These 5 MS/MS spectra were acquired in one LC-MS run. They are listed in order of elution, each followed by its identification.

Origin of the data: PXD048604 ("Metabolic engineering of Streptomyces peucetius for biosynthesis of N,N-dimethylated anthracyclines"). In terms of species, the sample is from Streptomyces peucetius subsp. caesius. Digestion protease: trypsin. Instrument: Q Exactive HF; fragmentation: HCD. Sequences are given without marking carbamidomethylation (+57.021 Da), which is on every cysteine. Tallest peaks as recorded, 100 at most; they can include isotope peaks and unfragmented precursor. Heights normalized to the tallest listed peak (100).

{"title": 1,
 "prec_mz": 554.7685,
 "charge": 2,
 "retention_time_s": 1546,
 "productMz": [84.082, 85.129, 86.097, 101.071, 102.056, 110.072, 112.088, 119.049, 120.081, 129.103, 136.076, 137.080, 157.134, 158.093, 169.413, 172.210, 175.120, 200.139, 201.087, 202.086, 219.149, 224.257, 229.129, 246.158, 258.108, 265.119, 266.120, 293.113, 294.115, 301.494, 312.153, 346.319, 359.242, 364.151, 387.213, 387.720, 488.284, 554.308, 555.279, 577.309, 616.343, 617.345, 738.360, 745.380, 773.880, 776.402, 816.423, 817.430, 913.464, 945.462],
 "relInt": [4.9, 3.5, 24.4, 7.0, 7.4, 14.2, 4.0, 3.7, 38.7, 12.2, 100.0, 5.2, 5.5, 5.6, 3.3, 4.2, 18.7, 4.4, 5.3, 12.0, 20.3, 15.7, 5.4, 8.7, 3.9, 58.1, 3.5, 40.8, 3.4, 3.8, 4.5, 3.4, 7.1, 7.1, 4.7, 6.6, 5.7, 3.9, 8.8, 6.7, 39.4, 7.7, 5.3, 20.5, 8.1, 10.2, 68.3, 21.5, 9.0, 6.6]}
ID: YEAEGAELAR
Confidence: 0.99
Also possible: none
Interpreted peaks: imm(L/I) 86.097, imm(E) 102.056, imm(R-NH3) 112.088, imm(Y) 136.076, imm(Y) 13C 137.080, y1-NH3 158.093, y1 175.120, int(EA) 201.087, y2-NH3 229.129, y2 246.158, int(AEG) 258.108, a2 265.119, a2 13C 266.120, b2 293.113, b2 13C 294.115, y3 359.242, b3 364.151, y4 488.284, y6 616.343, y6 13C 617.345, y7 745.380, y8 816.423, y8 13C 817.430, y9 945.462

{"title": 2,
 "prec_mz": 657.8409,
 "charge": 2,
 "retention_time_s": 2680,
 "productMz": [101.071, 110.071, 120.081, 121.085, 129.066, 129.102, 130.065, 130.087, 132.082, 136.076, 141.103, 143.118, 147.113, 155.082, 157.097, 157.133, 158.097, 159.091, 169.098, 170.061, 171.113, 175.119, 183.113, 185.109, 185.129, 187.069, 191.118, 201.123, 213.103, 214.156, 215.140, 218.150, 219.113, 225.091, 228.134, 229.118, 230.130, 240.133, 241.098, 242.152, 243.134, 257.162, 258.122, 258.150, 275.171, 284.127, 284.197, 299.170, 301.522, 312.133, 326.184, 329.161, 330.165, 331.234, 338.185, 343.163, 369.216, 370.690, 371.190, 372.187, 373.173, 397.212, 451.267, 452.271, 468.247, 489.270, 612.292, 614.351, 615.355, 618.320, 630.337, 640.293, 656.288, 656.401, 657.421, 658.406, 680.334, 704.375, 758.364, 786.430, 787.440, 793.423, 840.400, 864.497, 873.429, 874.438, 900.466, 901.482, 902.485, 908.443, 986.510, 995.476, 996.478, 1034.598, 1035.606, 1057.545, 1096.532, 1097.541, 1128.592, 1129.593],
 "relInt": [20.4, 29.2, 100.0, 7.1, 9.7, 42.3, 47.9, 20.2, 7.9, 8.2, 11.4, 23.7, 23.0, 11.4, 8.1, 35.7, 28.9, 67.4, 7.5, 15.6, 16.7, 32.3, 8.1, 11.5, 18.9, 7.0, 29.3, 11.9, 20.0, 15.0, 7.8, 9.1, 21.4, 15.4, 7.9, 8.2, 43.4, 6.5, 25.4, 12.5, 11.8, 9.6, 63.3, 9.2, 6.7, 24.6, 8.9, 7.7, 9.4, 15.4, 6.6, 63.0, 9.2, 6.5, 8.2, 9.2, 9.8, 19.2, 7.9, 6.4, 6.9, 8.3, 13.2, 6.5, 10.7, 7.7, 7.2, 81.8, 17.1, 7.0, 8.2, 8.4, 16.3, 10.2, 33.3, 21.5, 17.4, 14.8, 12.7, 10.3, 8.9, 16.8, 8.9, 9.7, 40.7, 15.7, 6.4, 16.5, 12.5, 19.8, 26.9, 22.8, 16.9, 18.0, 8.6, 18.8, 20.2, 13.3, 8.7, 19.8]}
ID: WAALSGDPADIAK
Confidence: 0.99
Also possible: none
Interpreted peaks: y1-H2O 129.102, y1-NH3 130.087, y1 147.113, imm(W) 159.091, y2-NH3 201.123, y2 218.150, a2 230.130, b2 258.122, y6-NH3++ 299.170, b3 329.161, b3 13C 330.165, y3 331.234, int(ADIA) 371.190, int(LSGD) 373.173, int(PADIA) 468.247, y6 614.351, y6 13C 615.355, y9 873.429, y9 13C 874.438, y10 986.510, y11 1057.545, y12 1128.592
Probably mixed in: FATSDLNDLYR (2+), giving y1 175.119, b2 219.113, y2 338.185, y3 451.267, y5 680.334, y6 793.423, y7 908.443, y8 995.476, y9 1096.532

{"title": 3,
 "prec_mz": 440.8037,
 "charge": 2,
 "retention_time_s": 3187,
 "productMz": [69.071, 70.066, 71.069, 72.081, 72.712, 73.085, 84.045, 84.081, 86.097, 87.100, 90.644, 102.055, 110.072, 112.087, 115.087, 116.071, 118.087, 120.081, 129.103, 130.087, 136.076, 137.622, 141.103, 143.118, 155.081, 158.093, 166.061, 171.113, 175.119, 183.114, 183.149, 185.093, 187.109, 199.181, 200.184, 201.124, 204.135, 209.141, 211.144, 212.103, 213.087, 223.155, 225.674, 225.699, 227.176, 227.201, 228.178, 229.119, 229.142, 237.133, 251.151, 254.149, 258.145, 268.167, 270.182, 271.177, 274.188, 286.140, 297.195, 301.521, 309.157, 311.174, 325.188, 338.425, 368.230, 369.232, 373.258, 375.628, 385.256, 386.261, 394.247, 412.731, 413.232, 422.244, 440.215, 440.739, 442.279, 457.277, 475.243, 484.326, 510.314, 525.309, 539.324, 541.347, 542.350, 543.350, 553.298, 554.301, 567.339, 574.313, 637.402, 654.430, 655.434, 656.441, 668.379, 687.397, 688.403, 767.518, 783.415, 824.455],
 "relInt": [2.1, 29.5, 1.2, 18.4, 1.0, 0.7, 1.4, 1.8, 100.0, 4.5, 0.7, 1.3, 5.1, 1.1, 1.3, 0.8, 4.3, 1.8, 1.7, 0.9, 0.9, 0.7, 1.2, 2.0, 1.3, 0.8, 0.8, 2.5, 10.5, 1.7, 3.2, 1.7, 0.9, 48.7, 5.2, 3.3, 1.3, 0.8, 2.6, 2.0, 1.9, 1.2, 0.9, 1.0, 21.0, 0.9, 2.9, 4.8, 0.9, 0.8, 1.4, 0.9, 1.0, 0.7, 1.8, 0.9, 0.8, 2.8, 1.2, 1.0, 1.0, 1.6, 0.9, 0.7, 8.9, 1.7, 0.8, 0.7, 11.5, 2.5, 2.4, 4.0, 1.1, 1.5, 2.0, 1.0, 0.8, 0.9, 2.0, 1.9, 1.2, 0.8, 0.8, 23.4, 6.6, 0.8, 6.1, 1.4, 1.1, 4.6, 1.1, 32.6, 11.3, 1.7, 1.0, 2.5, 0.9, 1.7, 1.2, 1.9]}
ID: LLLGVPLR
Confidence: 0.99
Also possible: none
Interpreted peaks: imm(P) 70.066, imm(P) 13C 71.069, imm(V) 72.081, imm(V) 13C 73.085, imm(L/I) 86.097, imm(L/I) 13C 87.100, imm(R-NH3) 112.087, int(LG-CO) 143.118, y1-NH3 158.093, int(LG) 171.113, y1 175.119, int(PL-CO) 183.149, a2 199.181, a2 13C 200.184, int(PL) 211.144, b2 227.176, b2 13C 228.178, int(GVP) 254.149, int(LGV) 270.182, y5++ 271.177, y3-NH3 368.230, y3-NH3 13C 369.232, y3 385.256, y3 13C 386.261, y4 484.326, y5 541.347, y5 13C 542.350, y5 13C2 543.350, y6-NH3 637.402, y6 654.430, y6 13C 655.434, y6 13C2 656.441, y7 767.518
Probably mixed in: IDGLVHLVGGWR (3+), giving b2 229.119, b3 286.140, y4 475.243, y5 574.313, y6 687.397, y7 824.455

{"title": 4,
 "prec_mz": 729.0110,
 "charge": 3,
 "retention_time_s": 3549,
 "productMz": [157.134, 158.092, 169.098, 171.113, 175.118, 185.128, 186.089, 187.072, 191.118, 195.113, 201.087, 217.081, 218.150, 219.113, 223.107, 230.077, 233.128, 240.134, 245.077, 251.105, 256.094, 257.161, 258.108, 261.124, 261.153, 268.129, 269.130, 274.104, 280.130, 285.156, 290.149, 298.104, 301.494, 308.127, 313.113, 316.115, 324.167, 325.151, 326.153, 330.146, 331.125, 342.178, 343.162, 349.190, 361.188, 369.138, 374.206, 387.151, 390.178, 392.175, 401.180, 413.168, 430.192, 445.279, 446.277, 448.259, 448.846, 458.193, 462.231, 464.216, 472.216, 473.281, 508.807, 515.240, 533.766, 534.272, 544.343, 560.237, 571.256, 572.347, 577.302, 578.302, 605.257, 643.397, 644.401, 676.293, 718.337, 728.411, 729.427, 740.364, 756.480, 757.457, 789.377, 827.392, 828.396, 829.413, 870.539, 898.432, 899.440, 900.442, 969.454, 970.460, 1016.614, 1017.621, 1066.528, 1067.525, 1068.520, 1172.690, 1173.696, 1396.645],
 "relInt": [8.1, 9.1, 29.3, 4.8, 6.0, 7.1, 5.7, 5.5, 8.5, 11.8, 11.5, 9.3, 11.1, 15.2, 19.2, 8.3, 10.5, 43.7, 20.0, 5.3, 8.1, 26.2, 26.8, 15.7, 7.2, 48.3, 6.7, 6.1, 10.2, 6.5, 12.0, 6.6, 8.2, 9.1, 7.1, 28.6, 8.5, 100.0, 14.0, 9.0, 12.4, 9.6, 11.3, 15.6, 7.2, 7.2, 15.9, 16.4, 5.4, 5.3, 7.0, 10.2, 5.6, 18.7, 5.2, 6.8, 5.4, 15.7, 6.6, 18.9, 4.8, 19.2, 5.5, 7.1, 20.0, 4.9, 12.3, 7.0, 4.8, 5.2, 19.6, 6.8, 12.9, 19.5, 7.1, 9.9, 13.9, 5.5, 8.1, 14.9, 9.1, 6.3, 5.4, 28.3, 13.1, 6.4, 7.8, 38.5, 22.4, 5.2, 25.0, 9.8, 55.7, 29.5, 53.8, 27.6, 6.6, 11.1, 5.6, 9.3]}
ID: AADEAFALGGDTPAASYLDMAK
Confidence: 0.99
Also possible: none
Interpreted peaks: y2 218.150, int(GGD) 230.077, int(PAA) 240.134, int(GDT-H2O) 256.094, b3 258.108, int(GDT) 274.104, int(AFA) 290.149, int(ADE-H2O) 298.104, int(ADE) 316.115, int(GGDT) 331.125, int(LGGD) 343.162, y3 349.190, b4-H2O 369.138, b4 387.151, a5 430.192, b5 458.193, y4 464.216, y10++ 533.766, y10++ 13C 534.272, y5 577.302, y5 13C 578.302, b6 605.257, b7 676.293, y6 740.364, b8 789.377, y7 827.392, y7 13C 828.396, y8 898.432, y8 13C 899.440, y8 13C2 900.442, y10 1066.528, y10 13C 1067.525, y10 13C2 1068.520, y14 1396.645

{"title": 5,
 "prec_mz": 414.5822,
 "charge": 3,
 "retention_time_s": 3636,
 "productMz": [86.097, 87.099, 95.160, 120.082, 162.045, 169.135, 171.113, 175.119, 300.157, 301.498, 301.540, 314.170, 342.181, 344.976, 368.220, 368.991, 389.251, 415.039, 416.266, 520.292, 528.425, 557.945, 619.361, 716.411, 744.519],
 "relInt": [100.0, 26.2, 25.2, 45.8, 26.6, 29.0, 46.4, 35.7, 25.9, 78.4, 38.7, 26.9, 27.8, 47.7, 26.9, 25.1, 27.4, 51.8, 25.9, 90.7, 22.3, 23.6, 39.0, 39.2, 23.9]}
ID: VAELLPVMTLR
Confidence: 0.99
Also possible: none
Interpreted peaks: imm(L/I) 86.097, b2 171.113, y1 175.119, b3 300.157, int(AEL) 314.170, y3 389.251, y4 520.292, y5 619.361, y6 716.411